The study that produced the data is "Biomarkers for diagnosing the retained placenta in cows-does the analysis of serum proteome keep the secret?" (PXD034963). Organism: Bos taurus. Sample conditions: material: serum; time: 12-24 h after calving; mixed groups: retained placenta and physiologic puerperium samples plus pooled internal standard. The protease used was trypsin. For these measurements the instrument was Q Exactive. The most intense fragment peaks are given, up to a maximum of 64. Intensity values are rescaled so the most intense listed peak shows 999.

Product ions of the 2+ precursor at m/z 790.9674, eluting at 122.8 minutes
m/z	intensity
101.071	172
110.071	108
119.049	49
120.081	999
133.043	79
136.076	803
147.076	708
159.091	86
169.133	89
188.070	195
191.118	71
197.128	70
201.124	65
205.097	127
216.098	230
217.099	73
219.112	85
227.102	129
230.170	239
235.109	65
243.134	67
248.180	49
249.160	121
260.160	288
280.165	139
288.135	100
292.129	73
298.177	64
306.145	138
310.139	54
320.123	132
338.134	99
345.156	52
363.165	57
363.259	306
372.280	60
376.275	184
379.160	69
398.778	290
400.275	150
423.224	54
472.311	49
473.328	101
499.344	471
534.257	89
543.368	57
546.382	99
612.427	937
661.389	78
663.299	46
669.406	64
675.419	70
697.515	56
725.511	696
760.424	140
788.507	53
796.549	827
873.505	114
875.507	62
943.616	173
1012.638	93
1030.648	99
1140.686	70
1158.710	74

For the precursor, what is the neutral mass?
1579.920 Da, which is the difference m/z − 1.00728 multiplied by 2.

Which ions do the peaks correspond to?
101.07 → immonium Q
120.08 → immonium F
136.08 → immonium Y
147.08 → y1
191.12 → int. AF-CO
216.10 → int. SQ
217.10 → int. FS-H2O
219.11 → int. AF
230.17 → intact tag
235.11 → int. FS
243.13 → y2-NH3
260.16 → y2
288.14 → int. AFS-H2O
292.13 → int. QY
306.15 → int. AFS
345.16 → int. FSQ-H2O
363.17 → int. FSQ
372.28 → a2
379.16 → int. SQY
400.28 → b2
423.22 → y3
499.34 → b3
534.26 → y4-NH3
612.43 → b4
697.52 → a5
725.51 → b5
796.55 → b6
943.62 → b7
1012.64 → b8-H2O
1030.65 → b8
1140.69 → b9-H2O
1158.71 → b9

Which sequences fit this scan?
(tmt)-GLVLIAFSQYLQ [0.99]